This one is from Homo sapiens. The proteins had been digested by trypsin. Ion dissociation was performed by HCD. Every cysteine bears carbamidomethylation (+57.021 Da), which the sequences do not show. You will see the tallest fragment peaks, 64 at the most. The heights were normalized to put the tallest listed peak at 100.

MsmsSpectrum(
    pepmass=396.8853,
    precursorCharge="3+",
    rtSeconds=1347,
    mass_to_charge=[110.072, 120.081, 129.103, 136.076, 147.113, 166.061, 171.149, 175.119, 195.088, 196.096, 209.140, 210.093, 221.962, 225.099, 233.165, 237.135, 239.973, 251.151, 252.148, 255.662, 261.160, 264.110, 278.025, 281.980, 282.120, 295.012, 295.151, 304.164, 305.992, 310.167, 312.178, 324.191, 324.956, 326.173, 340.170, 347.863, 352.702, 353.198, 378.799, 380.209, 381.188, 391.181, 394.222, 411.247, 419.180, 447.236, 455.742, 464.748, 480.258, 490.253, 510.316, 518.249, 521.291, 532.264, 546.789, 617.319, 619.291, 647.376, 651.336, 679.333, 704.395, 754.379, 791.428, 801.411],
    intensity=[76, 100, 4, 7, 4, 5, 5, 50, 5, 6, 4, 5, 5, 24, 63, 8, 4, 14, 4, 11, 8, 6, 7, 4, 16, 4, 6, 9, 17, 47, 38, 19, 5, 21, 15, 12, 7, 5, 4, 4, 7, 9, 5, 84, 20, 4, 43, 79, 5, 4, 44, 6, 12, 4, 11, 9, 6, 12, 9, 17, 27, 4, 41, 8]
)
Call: FLHSGHVVHR, high
Elemental formula: C54H81N19O12
Intensity explained: 83%
Cleavages seen: 9 of 9
Measured neutral mass: 1187.634 Da
Residues whose order the peaks leave open: none
Marked peaks:
175.119,y1+ +R
312.178,y2+ +H
411.247,y3+ +V
510.316,y4+ +V
255.662,y4++
647.376,y5+ +H
324.191,y5++
704.395,y6+ +G
352.702,y6++
791.428,y7+ +S
464.748,y8++ +H
310.167,y8+++
521.291,y9++ +L
347.863,y9+++
261.160,b2+ +FL
679.333,b6+
340.170,b6++
295.151,y2-NH3+
394.222,y3-NH3+
455.742,y8-H2O++
380.209,b3-H2O+
233.165,a2+
651.336,a6+
195.088,int(GH)
209.140,int(HV-CO)
225.099,int(HS)
237.135,int(HV)
251.151,int(LH)
264.110,int(HSG-H2O)
282.120,int(HSG)
381.188,int(SGHV)
419.180,int(HSGH)
110.072,H immonium
120.081,F immonium